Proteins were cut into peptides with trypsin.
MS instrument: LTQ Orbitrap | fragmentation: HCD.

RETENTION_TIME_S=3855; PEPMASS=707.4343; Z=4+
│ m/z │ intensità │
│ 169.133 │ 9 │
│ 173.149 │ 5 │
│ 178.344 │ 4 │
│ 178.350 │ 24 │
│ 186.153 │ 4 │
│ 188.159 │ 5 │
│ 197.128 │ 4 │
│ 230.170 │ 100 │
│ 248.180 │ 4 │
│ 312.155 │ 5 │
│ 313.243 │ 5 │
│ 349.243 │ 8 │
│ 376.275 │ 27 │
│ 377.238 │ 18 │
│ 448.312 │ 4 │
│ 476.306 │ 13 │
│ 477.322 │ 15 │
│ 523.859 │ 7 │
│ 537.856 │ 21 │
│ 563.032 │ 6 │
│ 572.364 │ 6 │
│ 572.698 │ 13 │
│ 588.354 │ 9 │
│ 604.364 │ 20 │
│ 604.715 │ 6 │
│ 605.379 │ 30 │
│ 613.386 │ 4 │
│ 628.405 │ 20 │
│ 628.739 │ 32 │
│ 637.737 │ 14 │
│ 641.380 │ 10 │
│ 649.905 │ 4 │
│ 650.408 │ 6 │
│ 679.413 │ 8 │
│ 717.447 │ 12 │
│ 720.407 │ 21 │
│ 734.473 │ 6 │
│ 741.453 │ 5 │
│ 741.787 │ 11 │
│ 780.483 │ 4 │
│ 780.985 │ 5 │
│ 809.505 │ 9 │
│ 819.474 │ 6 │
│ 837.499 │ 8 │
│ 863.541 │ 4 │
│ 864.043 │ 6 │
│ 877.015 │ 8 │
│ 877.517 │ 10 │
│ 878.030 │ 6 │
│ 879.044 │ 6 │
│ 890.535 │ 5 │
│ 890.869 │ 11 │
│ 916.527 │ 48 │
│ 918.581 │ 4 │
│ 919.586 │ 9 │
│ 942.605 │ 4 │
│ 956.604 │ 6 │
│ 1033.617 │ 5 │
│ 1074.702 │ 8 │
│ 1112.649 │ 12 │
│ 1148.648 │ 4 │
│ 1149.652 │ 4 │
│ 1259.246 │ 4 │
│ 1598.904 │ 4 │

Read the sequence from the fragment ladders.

The uncharged mass of the precursor at m/z 707.4343 (4+) is 2825.708 Da.

The y series goes from the C-terminus, and its starting value is water plus a proton (19.018):
y1 376.275: +357.257 = K(+229.16)
y2 477.322: +101.047 = T
y3 605.379: +128.057 = Q
y4 720.407: +115.028 = D
y5 819.474: +99.067 = V
y6 916.527: +97.053 = P
y8 1112.649: +196.122 = a gap, perhaps P + V
From the final y ion to the whole peptide (MH+): 1714.07 = residues left unassigned

We read the b series from the N-terminus, starting from a proton (1.007):
b1 377.238: +376.231 = F with the terminal +229.16
b2 476.306: +99.068 = V
b3 604.364: +128.058 = Q
b4 717.447: +113.083 = L/I
b5 1074.702: +357.255 = K(+229.16)

The complement of y 1112.649 lies 640.37 from b 1074.702: residues left unassigned

Reading, N- to C-terminus: (tmt)-FVQLK(tmt)[gap 640.37][gap 196.122]PVDQTK(tmt) (unresolved stretches are given as masses). Any L could be I.

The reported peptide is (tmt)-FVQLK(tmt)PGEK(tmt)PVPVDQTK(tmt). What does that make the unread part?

Gap 640.37 -> PGEK(tmt) (640.375)
Gap 196.122 -> PV (196.121)
Total: 2825.719 Da calculated, 2825.708 Da from the precursor.

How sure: high, 99%
Labelled peaks:
int PV-CO 169.133
int PV 197.128
tag ion 230.170
int PVD 312.155
a1 349.243
y1 376.275
b1 377.238
a2 448.312
b2 476.306
y2 477.322
b5^2 537.856
b9^3 572.364
y3-NH3 588.354
b3 604.364
b10^3 604.715
y3 605.379
b11^3 637.737
int K(tmt)PGE 641.380
b8^2 679.413
b4 717.447
y4 720.407
b14^3 741.453
y14^3 741.787
y5 819.474
int PGEK(tmt)PV 837.499
y12^2 877.015
y12^2+i 877.517
y6 916.527
b5 1074.702
y8 1112.649